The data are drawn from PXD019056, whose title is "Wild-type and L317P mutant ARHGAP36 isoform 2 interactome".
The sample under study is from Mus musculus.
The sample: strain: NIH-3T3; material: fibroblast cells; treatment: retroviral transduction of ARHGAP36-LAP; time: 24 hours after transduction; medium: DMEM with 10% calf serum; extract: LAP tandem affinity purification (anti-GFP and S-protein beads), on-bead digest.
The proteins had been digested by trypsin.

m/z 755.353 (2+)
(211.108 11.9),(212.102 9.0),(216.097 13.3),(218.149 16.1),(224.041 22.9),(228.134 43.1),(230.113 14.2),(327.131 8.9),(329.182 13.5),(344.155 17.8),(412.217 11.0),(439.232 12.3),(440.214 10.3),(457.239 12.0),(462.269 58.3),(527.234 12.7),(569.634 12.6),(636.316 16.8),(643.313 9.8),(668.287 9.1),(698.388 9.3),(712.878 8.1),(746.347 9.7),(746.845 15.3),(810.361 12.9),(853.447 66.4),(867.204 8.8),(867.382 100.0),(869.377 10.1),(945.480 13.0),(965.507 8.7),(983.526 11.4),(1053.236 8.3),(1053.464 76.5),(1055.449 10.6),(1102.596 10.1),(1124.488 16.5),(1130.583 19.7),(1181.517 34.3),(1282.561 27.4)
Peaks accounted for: y2 +AK (218.149) | y4 +PF (462.269) | y5 +C(+71.04) (636.316) | y6 +C(+71.04) (810.361) | y7 +G (867.382) | y8 +W (1053.464) | y8++ (527.234) | y9 +A (1124.488) | y10 +G (1181.517) | y11 +T (1282.561) | b2 +LN (228.134) | b3 +T (329.182) | b5 +GA (457.239) | b6 +W (643.313) | b2-NH3 (211.108) | b5-H2O (439.232) | b5-NH3 (440.214) | p-H2O++ (746.347) | p-NH3++ (746.845) | TGA-H2O internal (212.102) | NT internal (216.097) | TGA internal (230.113) | NTGA internal (344.155)
Possible peptides:
1. LNTGAWGC(+71.04)C(+71.04)PFAK, probability 99%
Modified residues: propionamide on C8 and propionamide on C9
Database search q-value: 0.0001
Source protein: Progranulin (Grn, P28798)
Position in protein: 297-309
Species: Mus musculus
Measured neutral mass: 1508.691 Da